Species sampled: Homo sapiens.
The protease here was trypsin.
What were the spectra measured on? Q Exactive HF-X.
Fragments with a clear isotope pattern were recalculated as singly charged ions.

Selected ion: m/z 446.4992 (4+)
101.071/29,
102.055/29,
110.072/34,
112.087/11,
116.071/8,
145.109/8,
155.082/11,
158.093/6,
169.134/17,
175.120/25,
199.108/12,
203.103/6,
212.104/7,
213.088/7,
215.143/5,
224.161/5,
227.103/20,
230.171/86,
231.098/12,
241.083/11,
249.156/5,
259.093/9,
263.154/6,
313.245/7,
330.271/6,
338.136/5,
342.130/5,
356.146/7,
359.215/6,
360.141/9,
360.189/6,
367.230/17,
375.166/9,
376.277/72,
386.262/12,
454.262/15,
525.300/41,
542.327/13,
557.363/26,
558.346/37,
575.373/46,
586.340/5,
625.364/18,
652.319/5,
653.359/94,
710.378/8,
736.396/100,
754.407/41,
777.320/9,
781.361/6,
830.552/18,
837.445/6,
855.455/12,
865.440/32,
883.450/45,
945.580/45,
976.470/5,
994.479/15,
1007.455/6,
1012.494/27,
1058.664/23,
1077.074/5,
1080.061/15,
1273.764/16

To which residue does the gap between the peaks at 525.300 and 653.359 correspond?
The spacing of 128.059 matches glutamine (Q), whose residue mass is 128.059.

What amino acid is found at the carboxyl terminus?
Lysine (K).

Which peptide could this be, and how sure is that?
1. [TMT6plex]-HSAQTEEPVQAK[TMT6plex] [99%]

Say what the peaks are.
101.07 Q immonium | 102.06 E immonium | 110.07 H immonium | 199.11 internal EP-CO | 203.10 internal TE-CO | 213.09 internal TE-H2O | 224.16 y2^2 | 227.10 internal EP | 230.17 intact tag | 231.10 internal TE | 241.08 internal EE-H2O | 259.09 internal EE | 263.15 b3^2 | 338.14 internal EEP-H2O | 342.13 internal TEE-H2O | 356.15 internal EEP | 360.14 internal TEE | 367.23 b1 | 376.28 y1 | 454.26 b2 | 525.30 b3 | 557.36 y3-H2O | 558.35 y3-NH3 | 575.37 y3 | 625.36 a4 | 653.36 b4 | 736.40 b5-H2O | 754.41 b5 | 855.46 a6 | 865.44 b6-H2O | 883.45 b6 | 994.48 b7-H2O | 1012.49 b7